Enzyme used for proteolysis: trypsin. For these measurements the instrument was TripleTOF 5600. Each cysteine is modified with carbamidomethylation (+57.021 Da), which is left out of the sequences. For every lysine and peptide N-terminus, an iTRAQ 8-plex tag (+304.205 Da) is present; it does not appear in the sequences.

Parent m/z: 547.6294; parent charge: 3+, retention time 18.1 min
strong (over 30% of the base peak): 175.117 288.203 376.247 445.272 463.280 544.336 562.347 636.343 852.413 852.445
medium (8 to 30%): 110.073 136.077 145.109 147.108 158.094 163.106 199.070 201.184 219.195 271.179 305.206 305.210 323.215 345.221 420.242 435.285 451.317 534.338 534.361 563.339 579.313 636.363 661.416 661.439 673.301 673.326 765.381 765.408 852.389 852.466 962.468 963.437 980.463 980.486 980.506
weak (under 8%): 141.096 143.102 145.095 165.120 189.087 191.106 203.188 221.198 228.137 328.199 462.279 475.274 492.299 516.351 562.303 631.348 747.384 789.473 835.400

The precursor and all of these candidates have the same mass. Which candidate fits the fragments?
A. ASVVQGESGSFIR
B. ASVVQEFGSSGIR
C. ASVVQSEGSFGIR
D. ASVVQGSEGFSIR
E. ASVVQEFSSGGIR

Option C: ASVVQSEGSFGIR. b and y ions matched in the spectrum: 10 for A, 10 for B, 14 for C, 10 for D and 10 for E.

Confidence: 99%
Annotation: {"175.12": "y1", "288.20": "y2", "345.22": "y3", "492.30": "y4", "579.31": "y5", "636.34": "y6", "765.38": "y7", "852.41": "y8", "980.49": "y9", "376.25": "b1", "463.28": "b2", "562.35": "b3", "661.42": "b4", "789.47": "b5", "158.09": "y1-NH3", "271.18": "y2-NH3", "328.20": "y3-NH3", "475.27": "y4-NH3", "562.30": "y5-NH3", "747.38": "y7-H2O", "835.40": "y8-NH3", "962.47": "y9-H2O", "963.44": "y9-NH3", "445.27": "b2-H2O", "544.34": "b3-H2O", "435.29": "a2", "534.36": "a3", "305.21": "tag ion"}